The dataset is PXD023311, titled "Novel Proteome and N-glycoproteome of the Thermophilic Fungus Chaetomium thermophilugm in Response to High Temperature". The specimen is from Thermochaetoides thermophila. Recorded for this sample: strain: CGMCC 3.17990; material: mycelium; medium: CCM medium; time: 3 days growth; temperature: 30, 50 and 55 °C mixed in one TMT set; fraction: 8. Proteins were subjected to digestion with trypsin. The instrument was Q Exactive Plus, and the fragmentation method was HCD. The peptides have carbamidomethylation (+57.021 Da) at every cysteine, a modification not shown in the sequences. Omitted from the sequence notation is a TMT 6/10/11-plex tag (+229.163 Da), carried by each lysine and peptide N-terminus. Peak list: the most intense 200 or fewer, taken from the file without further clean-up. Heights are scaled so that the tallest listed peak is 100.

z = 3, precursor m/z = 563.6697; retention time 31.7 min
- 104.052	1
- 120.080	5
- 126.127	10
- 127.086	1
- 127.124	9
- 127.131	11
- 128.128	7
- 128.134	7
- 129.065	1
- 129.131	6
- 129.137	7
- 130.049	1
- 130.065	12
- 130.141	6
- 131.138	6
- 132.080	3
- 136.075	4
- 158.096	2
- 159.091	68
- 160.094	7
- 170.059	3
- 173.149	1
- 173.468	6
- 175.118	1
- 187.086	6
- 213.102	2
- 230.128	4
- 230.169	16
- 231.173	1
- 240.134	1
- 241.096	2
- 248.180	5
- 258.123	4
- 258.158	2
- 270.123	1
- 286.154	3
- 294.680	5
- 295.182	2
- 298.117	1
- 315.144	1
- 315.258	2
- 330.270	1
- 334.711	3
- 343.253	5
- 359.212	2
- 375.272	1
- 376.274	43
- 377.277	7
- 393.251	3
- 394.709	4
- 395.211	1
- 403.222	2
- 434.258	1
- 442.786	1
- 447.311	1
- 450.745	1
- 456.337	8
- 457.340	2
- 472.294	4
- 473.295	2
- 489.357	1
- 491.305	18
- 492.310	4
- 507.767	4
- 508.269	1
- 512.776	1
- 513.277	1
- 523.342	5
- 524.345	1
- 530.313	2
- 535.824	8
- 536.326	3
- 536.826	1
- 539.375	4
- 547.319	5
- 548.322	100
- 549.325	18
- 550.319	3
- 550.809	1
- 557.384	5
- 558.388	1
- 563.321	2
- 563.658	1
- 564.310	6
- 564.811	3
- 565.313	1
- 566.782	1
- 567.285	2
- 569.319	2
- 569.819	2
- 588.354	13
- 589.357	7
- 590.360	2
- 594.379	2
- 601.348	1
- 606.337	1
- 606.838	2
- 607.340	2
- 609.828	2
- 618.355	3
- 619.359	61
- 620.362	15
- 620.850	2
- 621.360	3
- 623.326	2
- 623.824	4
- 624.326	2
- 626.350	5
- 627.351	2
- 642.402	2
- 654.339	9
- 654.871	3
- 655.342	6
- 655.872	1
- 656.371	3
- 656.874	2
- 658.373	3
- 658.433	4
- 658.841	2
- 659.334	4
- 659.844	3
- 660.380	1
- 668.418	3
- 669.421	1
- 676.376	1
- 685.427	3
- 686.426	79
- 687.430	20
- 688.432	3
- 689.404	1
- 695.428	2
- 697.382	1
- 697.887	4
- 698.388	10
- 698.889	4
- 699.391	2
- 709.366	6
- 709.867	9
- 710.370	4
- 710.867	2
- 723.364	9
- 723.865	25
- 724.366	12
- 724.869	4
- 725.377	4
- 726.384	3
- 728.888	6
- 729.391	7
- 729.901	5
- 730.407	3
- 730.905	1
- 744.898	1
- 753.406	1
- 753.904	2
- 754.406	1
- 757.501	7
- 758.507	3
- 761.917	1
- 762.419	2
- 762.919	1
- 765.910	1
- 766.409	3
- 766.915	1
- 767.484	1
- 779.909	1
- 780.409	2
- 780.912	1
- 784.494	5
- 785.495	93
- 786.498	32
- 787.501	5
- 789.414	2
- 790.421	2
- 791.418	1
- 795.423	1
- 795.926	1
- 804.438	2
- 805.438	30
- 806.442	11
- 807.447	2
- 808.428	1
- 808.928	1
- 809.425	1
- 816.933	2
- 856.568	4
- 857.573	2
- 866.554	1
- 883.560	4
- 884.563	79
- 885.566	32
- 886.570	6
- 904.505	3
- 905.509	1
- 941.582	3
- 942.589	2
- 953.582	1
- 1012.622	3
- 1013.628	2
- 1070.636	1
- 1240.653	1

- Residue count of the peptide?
  It contains 11 residues.

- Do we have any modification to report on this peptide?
  No, there is none to report.

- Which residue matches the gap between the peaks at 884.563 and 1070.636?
  Taking the difference yields 186.073, in agreement with tryptophan (W), residue mass 186.079.

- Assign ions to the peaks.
    376.274 y1 +K
  491.305 y2 +D
  548.322 y3 +G
  619.359 y4 +A
  805.438 y5 +W
  403.222 y5++
  904.505 y6 +V
  343.253 b1 +L
  456.337 b2 +I
  557.384 b3 +T
  686.426 b4 +E
  785.495 b5 +V
  884.563 b6 +V
  1070.636 b7 +W
  530.313 y3-H2O
  601.348 y4-H2O
  394.709 y5-NH3++
  539.375 b3-H2O
  668.418 b4-H2O
  767.484 b5-H2O
  866.554 b6-H2O
  315.258 a1
  658.433 a4
  757.501 a5
  856.568 a6
  129.065 AG internal
  230.128 WA-CO internal
  258.123 WA internal
  258.158 VW-CO internal
  286.154 VW internal
  315.144 WAG internal
  159.091 W immonium
  230.169 whole tag
  126.127 tag reporter
  127.124 tag reporter
  127.131 tag reporter
  128.128 tag reporter
  128.134 tag reporter
  129.131 tag reporter
  129.137 tag reporter
  130.141 tag reporter
  131.138 tag reporter
  160.094 W immonium iso1
  231.173 whole tag iso1
  377.277 y1 iso1
  395.211 y5-NH3++ iso1
  457.340 b2 iso1
  492.310 y2 iso1
  549.325 y3 iso1
  558.388 b3 iso1
  620.362 y4 iso1
  669.421 b4-H2O iso1
  687.430 b4 iso1
  688.432 b4 iso2
  758.507 a5 iso1
  786.498 b5 iso1
  787.501 b5 iso2
  806.442 y5 iso1
  807.447 y5 iso2
  857.573 a6 iso1
  885.566 b6 iso1
  886.570 b6 iso2
  905.509 y6 iso1

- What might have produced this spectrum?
  LITEVVWAGDK - secure